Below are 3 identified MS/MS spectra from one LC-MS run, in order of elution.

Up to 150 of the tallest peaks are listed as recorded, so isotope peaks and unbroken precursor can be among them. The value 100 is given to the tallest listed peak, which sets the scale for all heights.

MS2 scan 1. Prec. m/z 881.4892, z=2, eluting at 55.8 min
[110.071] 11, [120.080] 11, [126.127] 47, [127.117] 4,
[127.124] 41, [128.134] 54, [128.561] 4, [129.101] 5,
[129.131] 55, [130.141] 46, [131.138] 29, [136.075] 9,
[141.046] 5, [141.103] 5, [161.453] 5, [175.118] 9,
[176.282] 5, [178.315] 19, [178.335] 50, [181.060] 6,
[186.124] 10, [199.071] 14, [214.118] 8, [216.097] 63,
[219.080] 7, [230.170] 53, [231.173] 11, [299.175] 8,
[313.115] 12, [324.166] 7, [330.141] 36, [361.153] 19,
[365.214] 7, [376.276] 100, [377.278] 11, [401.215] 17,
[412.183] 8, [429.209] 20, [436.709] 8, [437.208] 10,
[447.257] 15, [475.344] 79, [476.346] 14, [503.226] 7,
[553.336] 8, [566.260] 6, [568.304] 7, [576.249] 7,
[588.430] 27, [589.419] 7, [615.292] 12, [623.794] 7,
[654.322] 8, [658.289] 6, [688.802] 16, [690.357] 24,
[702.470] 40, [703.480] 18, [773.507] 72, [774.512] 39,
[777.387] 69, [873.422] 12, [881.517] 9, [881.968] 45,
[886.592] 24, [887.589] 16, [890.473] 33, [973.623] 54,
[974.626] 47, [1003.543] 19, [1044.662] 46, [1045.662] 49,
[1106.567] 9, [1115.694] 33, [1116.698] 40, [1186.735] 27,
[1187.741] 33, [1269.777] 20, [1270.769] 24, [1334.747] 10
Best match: SQNVM[+15.9949]AAASIANIVK[+229.1629] (prob. 0.99)
PTMs: oxidation on M5 and a TMT 6/10/11-plex tag on K15
Chemical formula: C72[13C]4H133N20[15N]O24S
Assigned peaks: 376.276 y1 +K[+229.1629], 475.344 y2 +V, 588.430 y3 +I, 702.470 y4 +N, 773.507 y5 +A, 886.592 y6 +I, 973.623 y7 +S, 1044.662 y8 +A, 1115.694 y9 +A, 1186.735 y10 +A, 216.097 b2 +SQ, 330.141 b3 +N, 429.209 b4 +V, 576.249 b5 +M[+15.9949], 1269.777 y11-64, 199.071 b2-17, 313.115 b3-17, 412.183 b4-17, 654.322 b7-64, 401.215 a4, 186.124 internal-NV-28, 214.118 internal-NV, 219.080 internal-M[+15.9949]A, 361.153 internal-NVM[+15.9949], 230.170 whole tag, 126.127 reporter, 127.124 reporter, 128.134 reporter, 129.131 reporter, 130.141 reporter, 131.138 reporter, 231.173 whole tag+i, 377.278 y1+i, 476.346 y2+i, 703.480 y4+i, 774.512 y5+i, 887.589 y6+i, 974.626 y7+i, 1045.662 y8+i, 1116.698 y9+i, 1187.741 y10+i

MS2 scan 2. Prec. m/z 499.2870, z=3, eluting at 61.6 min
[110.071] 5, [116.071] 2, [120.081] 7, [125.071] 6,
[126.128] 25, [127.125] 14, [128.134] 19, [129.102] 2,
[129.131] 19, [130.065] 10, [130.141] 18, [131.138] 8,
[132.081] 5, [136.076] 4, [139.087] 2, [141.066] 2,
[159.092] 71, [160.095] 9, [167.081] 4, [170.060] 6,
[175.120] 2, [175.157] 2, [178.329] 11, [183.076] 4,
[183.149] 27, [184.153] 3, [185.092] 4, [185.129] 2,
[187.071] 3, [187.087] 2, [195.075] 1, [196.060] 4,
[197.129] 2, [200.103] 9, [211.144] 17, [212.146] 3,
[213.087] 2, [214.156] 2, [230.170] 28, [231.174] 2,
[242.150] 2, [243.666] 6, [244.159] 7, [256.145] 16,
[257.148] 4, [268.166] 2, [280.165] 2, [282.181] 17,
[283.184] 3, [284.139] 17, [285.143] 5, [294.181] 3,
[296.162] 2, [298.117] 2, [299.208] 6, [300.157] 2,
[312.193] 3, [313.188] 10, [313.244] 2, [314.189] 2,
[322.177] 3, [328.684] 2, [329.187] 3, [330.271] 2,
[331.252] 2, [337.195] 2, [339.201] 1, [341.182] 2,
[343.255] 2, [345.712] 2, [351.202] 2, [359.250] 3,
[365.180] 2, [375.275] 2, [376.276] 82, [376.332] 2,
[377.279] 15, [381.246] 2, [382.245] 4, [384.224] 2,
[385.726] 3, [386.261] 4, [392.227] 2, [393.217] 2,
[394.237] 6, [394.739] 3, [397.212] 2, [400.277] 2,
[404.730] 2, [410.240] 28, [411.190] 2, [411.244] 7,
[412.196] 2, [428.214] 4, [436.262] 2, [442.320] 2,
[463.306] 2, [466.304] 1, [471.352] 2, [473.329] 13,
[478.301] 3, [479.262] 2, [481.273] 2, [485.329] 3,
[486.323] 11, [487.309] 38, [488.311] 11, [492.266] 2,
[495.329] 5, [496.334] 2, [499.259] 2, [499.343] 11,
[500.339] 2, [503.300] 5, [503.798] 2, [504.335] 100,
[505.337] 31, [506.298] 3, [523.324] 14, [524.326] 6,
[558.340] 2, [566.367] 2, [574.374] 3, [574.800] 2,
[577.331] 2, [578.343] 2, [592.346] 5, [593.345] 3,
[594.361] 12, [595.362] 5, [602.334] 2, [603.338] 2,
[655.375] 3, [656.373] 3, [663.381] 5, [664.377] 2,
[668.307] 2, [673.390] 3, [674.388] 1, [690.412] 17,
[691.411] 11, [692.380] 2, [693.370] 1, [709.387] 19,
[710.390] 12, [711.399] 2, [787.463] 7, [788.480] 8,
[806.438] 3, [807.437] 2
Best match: PLAQLADPWQK[+229.1629] (prob. 0.99)
PTMs: a TMT 6/10/11-plex tag on K11
Chemical formula: C67[13C]4H111N16[15N]O18
Assigned peaks: 376.276 y1 +K[+229.1629], 504.335 y2 +Q, 690.412 y3 +W, 345.712 y3(2+), 787.463 y4 +P, 394.237 y4(2+), 211.144 b2 +PL, 282.181 b3 +A, 410.240 b4 +Q, 523.324 b5 +L, 594.361 b6 +A, 709.387 b7 +D, 806.438 b8 +P, 359.250 y1-17, 486.323 y2-18, 487.309 y2-17, 244.159 y2-17(2+), 673.390 y3-17, 337.195 y3-17(2+), 385.726 y4-17(2+), 392.227 b4-18, 393.217 b4-17, 506.298 b5-17, 577.331 b6-17, 183.149 a2, 382.245 a4, 495.329 a5, 566.367 a6, 185.092 internal-DP-28, 185.129 internal-LA, 187.071 internal-AD, 200.103 internal-AQ, 213.087 internal-DP, 214.156 internal-QL-28, 242.150 internal-QL, 256.145 internal-PW-28, 284.139 internal-PW, 300.157 internal-LAD, 313.188 internal-LAQ, 384.224 internal-AQLA, 397.212 internal-LADP, 412.196 internal-PWQ, 428.214 internal-QLAD, 159.092 immonium W, 230.170 whole tag, 126.128 reporter, 127.125 reporter, 128.134 reporter, 129.131 reporter, 130.141 reporter, 131.138 reporter, 160.095 immonium W+i, 184.153 a2+i, 212.146 b2+i, 231.174 whole tag+i, 257.148 internal-PW-28+i, 283.184 b3+i, 285.143 internal-PW+i, 314.189 internal-LAQ+i, 377.279 y1+i, 394.739 y4(2+)+i, 411.244 b4+i, 488.311 y2-17+i, 496.334 a5+i, 505.337 y2+i, 524.326 b5+i, 595.362 b6+i, 674.388 y3-17+i, 691.411 y3+i, 710.390 b7+i, 711.399 b7+2i, 807.437 b8+i

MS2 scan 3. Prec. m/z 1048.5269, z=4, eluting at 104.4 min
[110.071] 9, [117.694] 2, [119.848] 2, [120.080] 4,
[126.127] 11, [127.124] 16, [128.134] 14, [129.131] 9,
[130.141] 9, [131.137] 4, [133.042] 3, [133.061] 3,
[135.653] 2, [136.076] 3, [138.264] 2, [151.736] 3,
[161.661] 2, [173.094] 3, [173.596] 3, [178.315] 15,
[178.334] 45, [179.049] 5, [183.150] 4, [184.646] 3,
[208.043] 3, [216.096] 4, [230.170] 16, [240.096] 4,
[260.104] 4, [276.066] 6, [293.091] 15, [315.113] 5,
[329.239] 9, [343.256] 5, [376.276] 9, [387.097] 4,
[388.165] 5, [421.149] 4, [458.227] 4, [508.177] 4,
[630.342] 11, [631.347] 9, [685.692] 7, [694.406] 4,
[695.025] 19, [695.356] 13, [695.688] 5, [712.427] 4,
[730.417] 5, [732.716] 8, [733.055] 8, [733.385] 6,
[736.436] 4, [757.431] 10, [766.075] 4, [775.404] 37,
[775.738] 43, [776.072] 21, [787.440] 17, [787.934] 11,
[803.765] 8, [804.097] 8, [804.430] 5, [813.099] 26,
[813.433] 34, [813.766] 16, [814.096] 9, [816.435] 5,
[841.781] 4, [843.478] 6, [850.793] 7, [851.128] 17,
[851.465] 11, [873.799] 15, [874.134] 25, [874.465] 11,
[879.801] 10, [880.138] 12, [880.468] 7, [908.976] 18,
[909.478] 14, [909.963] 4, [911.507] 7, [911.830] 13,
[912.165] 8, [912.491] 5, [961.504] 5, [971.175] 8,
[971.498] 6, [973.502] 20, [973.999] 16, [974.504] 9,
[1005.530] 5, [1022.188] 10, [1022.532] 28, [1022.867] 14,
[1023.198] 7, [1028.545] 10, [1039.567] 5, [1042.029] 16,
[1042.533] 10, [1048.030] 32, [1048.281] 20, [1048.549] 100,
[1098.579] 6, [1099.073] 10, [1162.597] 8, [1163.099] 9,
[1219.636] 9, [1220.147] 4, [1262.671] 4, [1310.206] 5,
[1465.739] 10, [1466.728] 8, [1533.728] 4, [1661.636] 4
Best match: [+229.1629]-LAEVDK[+229.1629]C[+57.0215]LADGADEHLQLISLC[+57.0215]ATVMQQLSQNC[+57.0215] as its M+2 isotope (prob. 0.98)
PTMs: a TMT 6/10/11-plex tag on the N-terminus, a TMT 6/10/11-plex tag on K6, carbamidomethylation on C7, carbamidomethylation on C22 and carbamidomethylation on C33
Chemical formula: C170[13C]8H296N46[15N]2O59S4
Assigned peaks: 179.049 y1 +C[+57.0215], 293.091 y2 +N, 421.149 y3 +Q, 508.177 y4 +S, 343.256 b1 +[+229.1629]-L, 757.431 b5, 694.406 b8(2+) +K[+229.1629]C[+57.0215]L, 787.440 b10(2+) +AD, 908.976 b13(2+) +GAD, 973.502 b14(2+) +E, 1042.029 b15(2+) +H, 695.025 b15(3+), 1098.579 b16(2+) +L, 732.716 b16(3+), 1162.597 b17(2+) +Q, 775.404 b17(3+), 813.099 b18(3+) +L, 850.793 b19(3+) +I, 879.801 b20(3+) +S, 276.066 y2-17, 1310.206 b20-18(2+), 1048.030 prec(4+), 216.096 internal-SQ, 260.104 internal-MQ, 388.165 internal-MQQ, 110.071 immonium H, 133.042 immonium C(cam), 230.170 whole tag, 126.127 reporter, 127.124 reporter, 128.134 reporter, 129.131 reporter, 130.141 reporter, 131.137 reporter, 695.356 b15(3+)+i, 695.688 b15(3+)+2i, 733.055 b16(3+)+i, 733.385 b16(3+)+2i, 775.738 b17(3+)+i, 776.072 b17(3+)+2i, 813.433 b18(3+)+i, 813.766 b18(3+)+2i, 814.096 b18(3+)+3i, 851.128 b19(3+)+i, 851.465 b19(3+)+2i, 880.138 b20(3+)+i, 880.468 b20(3+)+2i, 909.478 b13(2+)+i, 973.999 b14(2+)+i, 974.504 b14(2+)+2i, 1042.533 b15(2+)+i, 1048.281 prec(4+)+i, 1099.073 b16(2+)+i, 1163.099 b17(2+)+i

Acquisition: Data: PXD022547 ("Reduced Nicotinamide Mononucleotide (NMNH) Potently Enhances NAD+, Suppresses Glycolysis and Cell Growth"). Sample: Homo sapiens. Proteins extracted in 8 M urea, reduced, alkylated, trypsin digested 14 h, TMT sixplex labelled, pooled, desalted, HPLC fractionated; nano-LC-MS/MS on Orbitrap Fusion Lumos in data-dependent acquisition. The digestion used trypsin. Spectra were recorded on Orbitrap Fusion Lumos using HCD fragmentation.